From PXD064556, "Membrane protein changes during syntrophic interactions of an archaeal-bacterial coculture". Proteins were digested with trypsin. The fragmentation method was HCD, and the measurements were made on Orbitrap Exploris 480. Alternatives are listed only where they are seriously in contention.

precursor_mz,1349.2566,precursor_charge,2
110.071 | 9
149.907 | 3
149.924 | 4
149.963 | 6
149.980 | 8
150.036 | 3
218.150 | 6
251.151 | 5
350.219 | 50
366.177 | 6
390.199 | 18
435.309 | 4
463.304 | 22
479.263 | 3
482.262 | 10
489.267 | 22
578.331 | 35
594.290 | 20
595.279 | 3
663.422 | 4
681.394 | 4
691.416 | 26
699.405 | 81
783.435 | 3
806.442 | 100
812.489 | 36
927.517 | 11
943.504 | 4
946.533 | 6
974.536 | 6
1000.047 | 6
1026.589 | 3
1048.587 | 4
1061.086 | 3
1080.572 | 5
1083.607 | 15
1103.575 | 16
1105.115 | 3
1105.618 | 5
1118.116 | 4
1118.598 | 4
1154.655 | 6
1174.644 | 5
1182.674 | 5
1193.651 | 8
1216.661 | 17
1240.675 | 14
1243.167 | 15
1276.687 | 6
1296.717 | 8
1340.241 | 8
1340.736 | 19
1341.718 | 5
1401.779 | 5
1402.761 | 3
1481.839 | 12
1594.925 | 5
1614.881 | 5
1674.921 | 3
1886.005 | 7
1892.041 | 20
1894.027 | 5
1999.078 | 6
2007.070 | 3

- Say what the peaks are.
  218.150	y2 +AK
390.199	y4 +GD
489.267	y5 +V
699.405	y7 +PI
812.489	y8 +I
927.517	y9 +D
1026.589	y10 +V
1083.607	y11 +G
1182.674	y12 +V
1296.717	y13 +N
1481.839	y15 +GK
1594.925	y16 +I
1892.041	y19 +PAE
946.533	y19^2
2007.070	y20 +D
1174.644	y23^2 +IDI
1243.167	y24^2 +H
350.219	b3 +VIH
463.304	b4 +I
578.331	b5 +D
691.416	b6 +I
806.442	b7 +D
974.536	b9 +PA
1103.575	b10 +E
1216.661	b11 +I
1401.779	b13 +GK
1614.881	b15 +NV
1886.005	b18 +GVD
943.504	b18^2
1999.078	b19 +I
1000.047	b19^2
1105.115	b21^2 +PI
1154.655	b22^2 +V
1240.675	b24^2 +GD
681.394	y7-H2O
435.309	a4
663.422	a6
1340.241	p-H2O^2
1340.736	p-NH3^2
251.151	IH internal
366.177	HID internal
479.263	IHID internal
482.262	PIVGD internal
110.071	imm H
1105.618	b21^2 13C

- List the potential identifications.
    VIHIDIDPAEIGKNVGVDIPIVGDAK: 99%

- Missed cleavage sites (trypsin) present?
  1 altogether: after K13.

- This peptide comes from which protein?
  Acetolactate synthase (ilvB, Q6LZH8, Methanococcus maripaludis), residues 297 to 322.

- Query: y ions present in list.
  y2, y4, y5, y7, y8, y9, y10, y11, y12, y13, y15, y16, y19, y20, y23 and y24.